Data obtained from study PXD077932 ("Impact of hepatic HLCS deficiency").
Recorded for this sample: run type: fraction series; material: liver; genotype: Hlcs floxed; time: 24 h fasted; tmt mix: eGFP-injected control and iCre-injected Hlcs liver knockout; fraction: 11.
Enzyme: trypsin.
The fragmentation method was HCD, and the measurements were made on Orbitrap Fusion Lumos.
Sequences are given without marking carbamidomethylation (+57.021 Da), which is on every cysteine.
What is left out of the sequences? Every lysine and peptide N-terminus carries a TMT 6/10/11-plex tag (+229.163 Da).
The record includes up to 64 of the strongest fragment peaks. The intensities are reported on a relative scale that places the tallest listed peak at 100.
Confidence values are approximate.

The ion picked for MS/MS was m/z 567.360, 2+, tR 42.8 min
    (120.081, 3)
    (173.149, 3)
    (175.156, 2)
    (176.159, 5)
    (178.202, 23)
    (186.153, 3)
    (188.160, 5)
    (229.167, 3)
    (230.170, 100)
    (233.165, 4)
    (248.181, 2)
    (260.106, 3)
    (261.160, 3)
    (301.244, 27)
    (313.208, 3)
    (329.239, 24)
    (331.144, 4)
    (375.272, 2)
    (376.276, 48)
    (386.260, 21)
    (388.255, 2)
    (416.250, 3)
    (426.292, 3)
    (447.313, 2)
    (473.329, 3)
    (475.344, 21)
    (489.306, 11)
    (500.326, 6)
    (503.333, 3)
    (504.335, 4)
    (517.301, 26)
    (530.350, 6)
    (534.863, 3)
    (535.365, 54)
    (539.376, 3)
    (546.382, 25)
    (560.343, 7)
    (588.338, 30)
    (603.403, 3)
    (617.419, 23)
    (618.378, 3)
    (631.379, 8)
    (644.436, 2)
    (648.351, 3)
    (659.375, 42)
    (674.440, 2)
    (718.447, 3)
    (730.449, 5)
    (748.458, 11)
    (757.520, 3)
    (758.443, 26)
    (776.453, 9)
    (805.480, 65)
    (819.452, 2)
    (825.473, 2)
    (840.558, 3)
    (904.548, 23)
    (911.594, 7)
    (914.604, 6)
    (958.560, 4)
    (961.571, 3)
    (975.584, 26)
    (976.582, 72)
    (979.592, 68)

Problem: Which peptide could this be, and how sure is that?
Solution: VGMAAVK - 99%

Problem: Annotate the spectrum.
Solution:
  230.170 whole tag
  260.106 internal GMA
  301.244 a1
  329.239 b1
  331.144 internal GMAA
  376.276 y1
  386.260 b2
  475.344 y2
  489.306 a3
  517.301 b3
  546.382 y3
  560.343 a4
  588.338 b4
  617.419 y4
  631.379 a5
  659.375 b5
  730.449 a6
  748.458 y5
  758.443 b6
  805.480 y6

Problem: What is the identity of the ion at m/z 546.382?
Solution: m/z 546.382 corresponds to y3, i.e. the last 3 residues (AVK), charge 1+.

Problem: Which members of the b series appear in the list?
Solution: b1, b2, b3, b4, b5 and b6.

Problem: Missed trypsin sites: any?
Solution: Count: 0.

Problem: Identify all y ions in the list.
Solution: y1, y2, y3, y4, y5 and y6.